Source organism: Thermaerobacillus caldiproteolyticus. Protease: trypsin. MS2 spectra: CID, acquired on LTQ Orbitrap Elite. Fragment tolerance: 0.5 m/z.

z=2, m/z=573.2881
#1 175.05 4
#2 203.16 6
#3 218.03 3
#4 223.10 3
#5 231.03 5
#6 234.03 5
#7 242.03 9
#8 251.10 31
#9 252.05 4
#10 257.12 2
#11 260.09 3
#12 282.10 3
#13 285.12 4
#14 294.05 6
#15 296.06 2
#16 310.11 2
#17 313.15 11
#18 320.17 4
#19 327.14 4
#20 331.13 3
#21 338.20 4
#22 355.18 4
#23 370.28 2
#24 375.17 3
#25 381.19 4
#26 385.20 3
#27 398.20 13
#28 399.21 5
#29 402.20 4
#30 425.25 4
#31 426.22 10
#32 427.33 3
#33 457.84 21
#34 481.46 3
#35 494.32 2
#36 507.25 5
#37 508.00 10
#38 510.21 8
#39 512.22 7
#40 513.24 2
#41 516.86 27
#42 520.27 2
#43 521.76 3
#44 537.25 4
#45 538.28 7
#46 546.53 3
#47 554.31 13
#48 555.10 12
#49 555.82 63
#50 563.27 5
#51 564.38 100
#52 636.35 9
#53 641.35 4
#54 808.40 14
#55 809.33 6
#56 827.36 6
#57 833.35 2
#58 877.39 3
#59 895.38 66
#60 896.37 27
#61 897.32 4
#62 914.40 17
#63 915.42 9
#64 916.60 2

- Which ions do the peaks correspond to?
  175.05 y1; 223.10 a2; 251.10 b2; 320.17 b3-18; 327.14 y3-18; 338.20 b3; 457.84 b8^2; 510.21 b5; 516.86 y9^2; 564.38 p-18^2; 636.35 y5; 808.40 y7; 809.33 y7 iso1; 877.39 y8-18; 895.38 y8; 914.40 b8; 915.42 b8 iso1

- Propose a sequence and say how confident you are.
  1. LHSGDYQIGR - 99%

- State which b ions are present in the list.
  b2, b3, b5 and b8.

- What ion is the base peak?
  The signal at m/z 564.38 is annotated p-18^2: the whole peptide after loss of water.

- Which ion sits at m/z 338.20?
  m/z: 338.20 | Ion: b3 | Description: the first 3 residues (LHS), charge 1+